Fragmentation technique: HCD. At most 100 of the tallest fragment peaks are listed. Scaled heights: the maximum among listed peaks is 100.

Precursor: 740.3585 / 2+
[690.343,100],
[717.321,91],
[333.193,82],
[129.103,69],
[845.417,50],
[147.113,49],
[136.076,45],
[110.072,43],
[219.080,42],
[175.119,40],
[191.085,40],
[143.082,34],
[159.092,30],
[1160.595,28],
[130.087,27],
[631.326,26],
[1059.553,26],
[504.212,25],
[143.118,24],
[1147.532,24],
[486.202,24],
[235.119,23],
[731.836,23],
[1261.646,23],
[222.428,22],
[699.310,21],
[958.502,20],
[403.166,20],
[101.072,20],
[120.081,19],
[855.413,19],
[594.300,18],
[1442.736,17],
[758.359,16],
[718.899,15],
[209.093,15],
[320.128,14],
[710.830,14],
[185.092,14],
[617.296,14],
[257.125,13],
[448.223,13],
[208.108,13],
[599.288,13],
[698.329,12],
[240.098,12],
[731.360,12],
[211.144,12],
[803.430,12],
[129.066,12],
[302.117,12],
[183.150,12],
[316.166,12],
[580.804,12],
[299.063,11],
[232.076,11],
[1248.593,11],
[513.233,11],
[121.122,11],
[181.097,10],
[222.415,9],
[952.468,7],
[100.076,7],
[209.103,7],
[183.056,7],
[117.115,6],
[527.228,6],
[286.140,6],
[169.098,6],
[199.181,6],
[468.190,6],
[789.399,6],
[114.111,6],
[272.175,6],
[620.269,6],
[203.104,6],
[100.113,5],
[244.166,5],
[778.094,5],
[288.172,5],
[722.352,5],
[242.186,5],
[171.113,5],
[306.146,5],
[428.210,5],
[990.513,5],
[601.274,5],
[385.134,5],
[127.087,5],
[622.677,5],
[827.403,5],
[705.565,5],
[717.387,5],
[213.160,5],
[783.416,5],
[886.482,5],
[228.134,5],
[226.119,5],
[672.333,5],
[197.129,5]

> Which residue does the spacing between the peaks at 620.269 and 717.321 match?
The spacing of 97.052 matches proline (P), whose residue mass is 97.053.

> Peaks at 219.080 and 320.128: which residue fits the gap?
For a gap of 101.048, the match is threonine (T), with residue mass 101.048.

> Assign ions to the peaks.
y1 +K 147.113, y2 +W 333.193, y3 +D 448.223, y5 +GD 620.269, y6 +P 717.321, y7 +K 845.417, y8 +I 958.502, y9 +T 1059.553, y10 +T 1160.595, y10++ 580.804, y11 +T 1261.646, y11++ 631.326, b2 +SM 219.080, b3 +T 320.128, b11 1147.532, y1-H2O 129.103, y1-NH3 130.087, y2-NH3 316.166, y6-H2O 699.310, y7-H2O 827.403, b3-H2O 302.117, b4-H2O 403.166, b5-H2O 504.212, b6-H2O 617.296, a2 191.085, precursor-H2O++ 731.360, internal TT-H2O 185.092, internal TT 203.104, internal IK 242.186, internal PGDD 385.134, imm W 159.092

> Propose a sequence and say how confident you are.
SMTTTIKPGDDWK (confidence 0.99)

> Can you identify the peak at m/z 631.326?
m/z 631.326 is identified as y11++, representing the last 11 residues (TTTIKPGDDWK), charge 2+.

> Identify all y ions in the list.
y1, y2, y3, y5, y6, y7, y8, y9, y10 and y11.